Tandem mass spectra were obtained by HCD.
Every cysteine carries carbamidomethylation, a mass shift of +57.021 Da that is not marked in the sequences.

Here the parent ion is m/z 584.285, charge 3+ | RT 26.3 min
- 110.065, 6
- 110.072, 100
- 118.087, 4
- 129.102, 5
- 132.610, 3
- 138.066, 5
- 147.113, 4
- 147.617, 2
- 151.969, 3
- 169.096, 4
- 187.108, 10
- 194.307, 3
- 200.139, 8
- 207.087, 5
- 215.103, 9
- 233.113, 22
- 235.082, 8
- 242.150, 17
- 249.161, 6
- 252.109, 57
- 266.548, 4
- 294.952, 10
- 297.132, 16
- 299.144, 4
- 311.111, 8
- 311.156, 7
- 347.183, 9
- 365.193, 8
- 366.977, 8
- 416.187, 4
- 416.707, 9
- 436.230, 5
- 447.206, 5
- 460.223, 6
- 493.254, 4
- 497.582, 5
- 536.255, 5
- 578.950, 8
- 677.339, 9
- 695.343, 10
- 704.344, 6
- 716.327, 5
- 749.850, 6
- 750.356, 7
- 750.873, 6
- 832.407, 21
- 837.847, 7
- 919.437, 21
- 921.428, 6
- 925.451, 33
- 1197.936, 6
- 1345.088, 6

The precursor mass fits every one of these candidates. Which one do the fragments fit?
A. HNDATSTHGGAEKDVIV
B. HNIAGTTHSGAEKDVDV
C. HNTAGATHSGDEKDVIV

Chosen: B (HNIAGTTHSGAEKDVDV).

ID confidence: 0.99
Marked peaks: imm(H) 110.072, y1 118.087, y2-H2O 215.103, y2 233.113, b2-NH3 235.082, IAG internal 242.150, b2 252.109, b3-H2O 347.183, b3 365.193, b8++ 416.707, b4 436.230, y4 447.206, b9++ 460.223, b5 493.254, b7-H2O 677.339, b7 695.343, y6 704.344, b8 832.407, b9 919.437